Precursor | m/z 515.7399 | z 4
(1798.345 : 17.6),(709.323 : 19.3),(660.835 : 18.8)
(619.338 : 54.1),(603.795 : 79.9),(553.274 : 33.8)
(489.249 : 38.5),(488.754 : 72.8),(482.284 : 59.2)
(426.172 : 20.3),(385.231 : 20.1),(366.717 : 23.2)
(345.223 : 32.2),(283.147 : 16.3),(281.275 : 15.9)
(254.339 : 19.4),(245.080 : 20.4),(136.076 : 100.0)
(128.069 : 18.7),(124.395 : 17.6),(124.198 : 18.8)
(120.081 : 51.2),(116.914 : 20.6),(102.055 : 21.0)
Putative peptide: YFDGEELTEDEIHHGIR, probability 0.99
Modifications: none
Molecular formula: C90H130N24O32
Protein: Elongation factor G (fusA, A0A4P9CBN8)
Position in protein: 225-241
Taxon: Eubacterium maltosivorans
Observed mass: 2058.930 Da
Stretches of unproven order: Y1-D3, G4-L7, D10-E11, G15-R17
Fragment annotation: immonium E (102.055), immonium F (120.081), immonium Y (136.076), a2 (283.147), y3 (345.223), y6^2 (366.717), b3 (426.172), y4 (482.284), y8^2 (488.754), y9^2 (553.274), y10^2 (603.795), y5 (619.338)

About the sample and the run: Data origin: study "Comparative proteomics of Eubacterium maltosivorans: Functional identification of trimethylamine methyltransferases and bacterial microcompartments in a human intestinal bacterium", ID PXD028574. The sample comes from Eubacterium maltosivorans. Eubacterium maltosivorans, a human gut bacterium, was grown on different quaternary amines (carnitine, choline, betaine) and a further condition to identify proteins such as trimethylamine methyltransferases and bacterial microcompartment proteins involved in their degradation. Each condition was done in two biological replicates and analysed by shotgun proteomics. Sample conditions: material: cells; medium: basal medium with 2.5 g/L peptone and 2.5 g/L yeast extract; time: late exponential phase. The protease here was trypsin. Instrument = Orbitrap Exploris 480; fragmentation = HCD.